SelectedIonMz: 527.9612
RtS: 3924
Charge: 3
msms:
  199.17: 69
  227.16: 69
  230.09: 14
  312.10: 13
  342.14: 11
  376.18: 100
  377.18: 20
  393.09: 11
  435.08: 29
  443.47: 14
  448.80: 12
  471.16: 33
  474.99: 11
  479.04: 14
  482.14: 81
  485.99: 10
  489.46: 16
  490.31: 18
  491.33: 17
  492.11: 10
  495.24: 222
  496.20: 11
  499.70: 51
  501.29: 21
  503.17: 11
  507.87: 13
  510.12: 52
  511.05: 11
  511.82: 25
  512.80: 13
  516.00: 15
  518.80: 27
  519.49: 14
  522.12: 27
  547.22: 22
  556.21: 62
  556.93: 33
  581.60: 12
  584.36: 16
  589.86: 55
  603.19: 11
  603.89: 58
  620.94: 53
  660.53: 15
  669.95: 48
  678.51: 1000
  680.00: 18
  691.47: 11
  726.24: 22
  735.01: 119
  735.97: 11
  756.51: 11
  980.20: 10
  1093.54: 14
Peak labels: [(376.18, "y1+"), (435.08, "y5++"), (499.70, "y6++"), (620.94, "y8++"), (678.51, "y9++"), (735.01, "y10++"), (227.16, "b2+"), (471.16, "b4+"), (603.89, "b10++"), (199.17, "a2+"), (522.12, "p-H2O+++"), (377.18, "y1+ isotope")]
Candidate peptides: {"ILDEIEEHNIK(tmt)": 0.99}
Formula: C67[13C]4H117N16[15N]O23
Monoisotopic mass: 1580.8613 Da
Share of listed intensity explained: 61%
Bond coverage: 7 of 10
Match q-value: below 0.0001
Protein match: Septin-2 (SEPTIN2, Q15019)
Residues: 199-209
Taxon: Homo sapiens
Measured neutral mass: 1580.862 Da

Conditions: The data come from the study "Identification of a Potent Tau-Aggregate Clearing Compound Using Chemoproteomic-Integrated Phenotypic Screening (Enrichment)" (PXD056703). Source species: Homo sapiens. Experimental condition: strain: SH-SY5Y; material: cell lysate; extract: streptavidin enrichment of probe-labelled proteins. The protease used was trypsin. Acquisition details: instrument Orbitrap Fusion Lumos, fragmentation CID. Fragment tolerance: 0.5 m/z.